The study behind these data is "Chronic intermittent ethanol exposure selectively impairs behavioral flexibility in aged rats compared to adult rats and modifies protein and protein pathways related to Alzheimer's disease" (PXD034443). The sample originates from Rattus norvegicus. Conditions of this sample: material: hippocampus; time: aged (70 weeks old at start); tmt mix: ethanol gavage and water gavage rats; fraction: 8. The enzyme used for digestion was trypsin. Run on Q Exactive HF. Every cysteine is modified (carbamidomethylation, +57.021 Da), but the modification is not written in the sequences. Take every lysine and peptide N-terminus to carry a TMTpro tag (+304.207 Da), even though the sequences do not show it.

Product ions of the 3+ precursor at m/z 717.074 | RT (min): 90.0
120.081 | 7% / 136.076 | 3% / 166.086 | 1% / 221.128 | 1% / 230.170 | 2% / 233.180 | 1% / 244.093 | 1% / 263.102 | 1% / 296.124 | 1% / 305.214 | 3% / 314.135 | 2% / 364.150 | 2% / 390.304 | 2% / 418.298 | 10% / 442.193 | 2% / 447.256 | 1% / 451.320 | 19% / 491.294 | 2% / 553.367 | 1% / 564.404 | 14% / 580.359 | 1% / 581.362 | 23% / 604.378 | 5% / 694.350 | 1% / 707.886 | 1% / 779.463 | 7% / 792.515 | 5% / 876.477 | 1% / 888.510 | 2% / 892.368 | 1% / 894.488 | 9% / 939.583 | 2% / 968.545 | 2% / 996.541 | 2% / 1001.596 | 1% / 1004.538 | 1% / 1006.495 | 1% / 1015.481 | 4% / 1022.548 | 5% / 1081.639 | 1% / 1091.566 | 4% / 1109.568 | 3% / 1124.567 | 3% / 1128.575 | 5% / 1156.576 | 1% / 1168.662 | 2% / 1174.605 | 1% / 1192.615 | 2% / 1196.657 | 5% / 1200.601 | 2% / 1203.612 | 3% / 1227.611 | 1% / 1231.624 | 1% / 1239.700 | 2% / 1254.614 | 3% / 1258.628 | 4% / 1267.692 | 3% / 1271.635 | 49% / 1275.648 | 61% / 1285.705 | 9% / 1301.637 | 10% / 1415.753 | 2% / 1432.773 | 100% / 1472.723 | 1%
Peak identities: {"b2": 581.362, "y1": 451.320, "y2": 564.404, "b1": 418.298, "b5": 894.488, "b4": 779.463, "imm(F)": 120.081, "y4": 792.515, "b6": 1022.548, "b7-H2O": 1091.566, "tag ion": 305.214, "imm(Y)": 136.076, "y5": 939.583, "int. PTDQ": 442.193, "b8-H2O": 1192.615, "a1": 390.304, "int. PTD": 314.135, "int. TFD": 364.150, "a2": 553.367, "b5-H2O": 876.477, "int. PTD-H2O": 296.124, "b6-H2O": 1004.538, "b10": 1472.723}
Proposed sequence: LYPTDQSTFDLLK
Probability correct: 99%
PTMs: only the fixed ones | Chemical formula: C87[13C]14H159N17[15N]4O29 | Calculated mass: 2148.1964 Da | Backbone bonds with an ion: 10 of 12 | Stretches of unproven order: P3-T4, S7-T8